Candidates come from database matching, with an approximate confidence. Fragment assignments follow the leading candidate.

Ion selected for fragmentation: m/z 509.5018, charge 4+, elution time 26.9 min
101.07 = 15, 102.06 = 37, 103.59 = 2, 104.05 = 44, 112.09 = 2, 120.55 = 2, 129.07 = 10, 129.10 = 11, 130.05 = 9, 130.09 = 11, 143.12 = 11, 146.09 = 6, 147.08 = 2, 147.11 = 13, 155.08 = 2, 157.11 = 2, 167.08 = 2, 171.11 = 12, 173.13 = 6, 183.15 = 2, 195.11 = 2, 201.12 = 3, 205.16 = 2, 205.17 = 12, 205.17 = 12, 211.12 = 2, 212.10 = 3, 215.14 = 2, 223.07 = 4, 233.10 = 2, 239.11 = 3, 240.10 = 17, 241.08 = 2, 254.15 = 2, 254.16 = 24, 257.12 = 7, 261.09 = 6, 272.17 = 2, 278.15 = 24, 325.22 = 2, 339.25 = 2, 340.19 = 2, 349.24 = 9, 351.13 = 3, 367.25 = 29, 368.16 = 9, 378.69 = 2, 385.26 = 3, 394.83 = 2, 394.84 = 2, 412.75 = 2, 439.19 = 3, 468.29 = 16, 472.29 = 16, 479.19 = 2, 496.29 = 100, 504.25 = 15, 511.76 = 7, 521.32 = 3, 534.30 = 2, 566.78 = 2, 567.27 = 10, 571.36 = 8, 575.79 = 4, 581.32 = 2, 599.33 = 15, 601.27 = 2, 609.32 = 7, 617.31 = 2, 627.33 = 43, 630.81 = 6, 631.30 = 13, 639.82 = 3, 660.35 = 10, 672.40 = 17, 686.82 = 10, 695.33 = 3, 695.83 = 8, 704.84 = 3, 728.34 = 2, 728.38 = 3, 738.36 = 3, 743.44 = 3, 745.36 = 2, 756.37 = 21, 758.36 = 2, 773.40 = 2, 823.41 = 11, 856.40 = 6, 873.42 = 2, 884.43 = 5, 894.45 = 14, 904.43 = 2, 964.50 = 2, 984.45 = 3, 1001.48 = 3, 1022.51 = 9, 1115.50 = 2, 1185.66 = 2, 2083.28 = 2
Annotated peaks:
- 147.11: y1
- 278.15: y2
- 504.25: y4
- 660.35: y5
- 823.41: y6
- 894.45: y7
- 1022.51: y8
- 511.76: y8^2+
- 575.79: y9^2+
- 639.82: y10^2+
- 254.16: b2
- 367.25: b3
- 496.29: b4
- 627.33: b5
- 756.37: b6
- 378.69: b6^2+
- 884.43: b7
- 129.10: y1-H2O
- 130.09: y1-NH3
- 566.78: y9-H2O^2+
- 567.27: y9-NH3^2+
- 630.81: y10-H2O^2+
- 631.30: y10-NH3^2+
- 695.33: y11-H2O^2+
- 349.24: b3-H2O
- 609.32: b5-H2O
- 738.36: b6-H2O
- 339.25: a3
- 468.29: a4
- 599.33: a5
- 728.38: a6
- 233.10: int. EM-CO
- 257.12: int. QQ
- 261.09: int. EM
- 340.19: int. PLE
- 101.07: immonium Q
- 102.06: immonium E
- 104.05: immonium M
- 112.09: immonium R-NH3
- 695.83: y11-H2O^2+ isotope
Top hit: RPLEMEQQQAYRPEMK picked at isotope +1 (0.90)
Mods: none; Calculated mass: 2032.9823 Da; Share of listed intensity explained: 69%; Cleavages seen: 13 of 15; Source protein: Heterogeneous nuclear ribonucleoprotein U-like protein 1 (HNRNPUL1, Q9BUJ2); Protein positions: 127-142; Protein's organism: Homo sapiens; Stretches of unproven order: R1-P2, P13-E14

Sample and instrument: Source species: Homo sapiens. Recorded for this sample: strain: U2OS; material: cells; method: Q Exactive HF. Digestion: trypsin. Fragmentation was done with HCD.